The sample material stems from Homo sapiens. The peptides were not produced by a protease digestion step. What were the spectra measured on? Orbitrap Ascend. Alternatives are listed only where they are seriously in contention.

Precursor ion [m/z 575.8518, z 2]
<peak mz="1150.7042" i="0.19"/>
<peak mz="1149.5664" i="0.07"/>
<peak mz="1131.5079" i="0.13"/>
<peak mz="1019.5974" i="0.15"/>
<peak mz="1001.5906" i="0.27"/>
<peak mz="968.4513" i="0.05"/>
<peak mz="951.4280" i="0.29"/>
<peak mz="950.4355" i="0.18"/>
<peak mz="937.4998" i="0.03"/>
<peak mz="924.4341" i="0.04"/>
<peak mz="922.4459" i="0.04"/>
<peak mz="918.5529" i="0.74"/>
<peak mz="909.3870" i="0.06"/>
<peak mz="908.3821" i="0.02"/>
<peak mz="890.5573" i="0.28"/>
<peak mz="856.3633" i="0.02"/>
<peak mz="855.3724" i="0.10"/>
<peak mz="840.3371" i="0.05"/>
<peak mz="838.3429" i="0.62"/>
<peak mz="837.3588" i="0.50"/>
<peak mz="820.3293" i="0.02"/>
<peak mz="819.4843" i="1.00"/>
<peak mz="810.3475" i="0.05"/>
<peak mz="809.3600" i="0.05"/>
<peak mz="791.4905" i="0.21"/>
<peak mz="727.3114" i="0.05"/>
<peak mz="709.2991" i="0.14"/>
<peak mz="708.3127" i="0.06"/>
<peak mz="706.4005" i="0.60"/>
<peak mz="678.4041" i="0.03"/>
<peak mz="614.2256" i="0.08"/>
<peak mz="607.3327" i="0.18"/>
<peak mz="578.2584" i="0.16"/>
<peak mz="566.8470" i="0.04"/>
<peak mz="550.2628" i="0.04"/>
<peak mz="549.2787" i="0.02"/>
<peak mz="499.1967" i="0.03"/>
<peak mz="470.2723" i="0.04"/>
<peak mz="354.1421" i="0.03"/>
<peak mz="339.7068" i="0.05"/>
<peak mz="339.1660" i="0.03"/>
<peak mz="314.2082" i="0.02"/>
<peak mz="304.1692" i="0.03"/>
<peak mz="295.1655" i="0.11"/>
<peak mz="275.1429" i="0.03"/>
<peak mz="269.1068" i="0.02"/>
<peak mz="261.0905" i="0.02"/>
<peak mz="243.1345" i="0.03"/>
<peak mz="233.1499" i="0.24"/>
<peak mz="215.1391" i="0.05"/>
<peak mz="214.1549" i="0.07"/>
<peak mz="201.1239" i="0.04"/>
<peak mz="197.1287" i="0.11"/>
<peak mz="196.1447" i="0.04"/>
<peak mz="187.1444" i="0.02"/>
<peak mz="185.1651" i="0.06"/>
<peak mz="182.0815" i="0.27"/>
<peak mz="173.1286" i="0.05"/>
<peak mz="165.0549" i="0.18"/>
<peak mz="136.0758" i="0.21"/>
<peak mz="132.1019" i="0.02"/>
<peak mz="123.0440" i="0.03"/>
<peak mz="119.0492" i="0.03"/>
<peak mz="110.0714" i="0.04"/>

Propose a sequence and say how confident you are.
AEIRHVLVTL - near certain, 99%

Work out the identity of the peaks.
b7	819.4843
b8	918.5529
b6	706.4005
a8	890.5573
b9-H2O	1001.5906
y2	233.1499
a7	791.4905
b5	607.3327
b9	1019.5974
b5-H2O++	295.1655
int(VT-CO)	173.1286
y2-H2O	215.1391
precursor-H2O++	566.8470
b4	470.2723
Imm-H	110.0714
int(VT)	201.1239
int(EI)	243.1345
b5++	304.1692
a6	678.4041
y3-H2O	314.2082
y1	132.1019